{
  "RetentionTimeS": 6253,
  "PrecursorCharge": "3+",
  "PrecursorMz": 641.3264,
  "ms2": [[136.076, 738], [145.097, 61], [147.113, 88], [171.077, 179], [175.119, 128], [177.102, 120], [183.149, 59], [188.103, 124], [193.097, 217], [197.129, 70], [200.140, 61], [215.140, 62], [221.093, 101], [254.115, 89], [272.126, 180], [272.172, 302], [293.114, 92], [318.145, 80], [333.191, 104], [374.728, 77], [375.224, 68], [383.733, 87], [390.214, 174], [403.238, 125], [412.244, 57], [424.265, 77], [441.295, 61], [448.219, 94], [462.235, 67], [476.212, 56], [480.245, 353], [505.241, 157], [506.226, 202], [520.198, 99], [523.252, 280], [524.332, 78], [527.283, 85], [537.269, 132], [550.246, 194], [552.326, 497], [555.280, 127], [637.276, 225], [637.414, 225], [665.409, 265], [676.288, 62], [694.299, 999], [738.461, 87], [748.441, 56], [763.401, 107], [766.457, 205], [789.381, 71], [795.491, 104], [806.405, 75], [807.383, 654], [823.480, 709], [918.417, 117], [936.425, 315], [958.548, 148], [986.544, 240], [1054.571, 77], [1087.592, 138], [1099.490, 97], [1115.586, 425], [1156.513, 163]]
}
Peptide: RPLGQLTGYELGSC(cam)GWK (confidence 0.99)
Modified residues: carbamidomethylation on C14; Elemental formula: C85H132N24O25S; Intensity explained: 70%; Species: Mus musculus
Explained peaks:
136.076  Y immonium
147.113  y1
175.119  b3-H2O²⁺
193.097  GY-CO internal
197.129  LT-H2O internal
215.140  LT internal
221.093  GY internal
293.114  YE internal
333.191  y2
374.728  b7-H2O²⁺
383.733  b7²⁺
390.214  y3
403.238  b8-H2O²⁺
412.244  b8²⁺
424.265  b4
524.332  a5
550.246  y4
552.326  b5
637.276  y5
637.414  a6
665.409  b6
676.288  y6-H2O
694.299  y6
738.461  a7
748.441  b7-H2O
766.457  b7
807.383  y7
823.480  b8
918.417  y8-H2O
936.425  y8
958.548  a9
986.544  b9
1087.592  a10
1099.490  y9
1115.586  b10
1156.513  y10

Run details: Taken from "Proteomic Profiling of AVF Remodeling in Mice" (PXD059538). The sample comes from Mus musculus. The sample: material: inferior vena cava tissue; time: postoperative day 7. The protein sample was treated with trypsin for digestion. The instrument in this experiment was Q Exactive HF.